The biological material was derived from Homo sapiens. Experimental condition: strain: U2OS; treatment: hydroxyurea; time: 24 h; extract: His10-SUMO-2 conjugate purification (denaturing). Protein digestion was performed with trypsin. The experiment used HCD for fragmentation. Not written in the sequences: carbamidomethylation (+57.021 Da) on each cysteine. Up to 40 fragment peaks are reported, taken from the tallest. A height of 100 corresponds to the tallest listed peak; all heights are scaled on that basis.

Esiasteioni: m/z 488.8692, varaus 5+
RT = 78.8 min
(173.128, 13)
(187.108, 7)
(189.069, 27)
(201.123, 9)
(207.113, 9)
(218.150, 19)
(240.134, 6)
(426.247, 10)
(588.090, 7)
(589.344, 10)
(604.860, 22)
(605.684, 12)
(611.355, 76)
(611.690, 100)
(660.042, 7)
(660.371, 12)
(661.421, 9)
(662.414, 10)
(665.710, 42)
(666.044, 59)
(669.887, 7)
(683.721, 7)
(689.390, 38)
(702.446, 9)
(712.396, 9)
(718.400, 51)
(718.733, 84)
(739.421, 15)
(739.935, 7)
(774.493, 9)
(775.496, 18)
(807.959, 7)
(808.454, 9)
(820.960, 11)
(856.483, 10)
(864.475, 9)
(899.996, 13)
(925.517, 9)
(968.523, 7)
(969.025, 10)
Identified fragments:
218.15  y2+ +AK
426.25  y4+ +AH
604.86  y11++
611.36  y16+++
665.71  y17+++ +Y
689.39  y18+++ +A
718.40  y19+++ +S
189.07  b2+ +GM
201.12  y2-NH3+
660.37  y12-H2O++
611.69  y16+++ iso1
666.04  y17+++ iso1
718.73  y19+++ iso1
Potential peptides:
1. GMVSAYPRQLESLIRLAEAHAK: 90%
PTMs: none
Chemical formula: C107H178N32O31S
Bond coverage: 8 of 21
Residues whose order the peaks leave open: G1-M2, P7-E11, S12-E18, A19-H20, A21-K22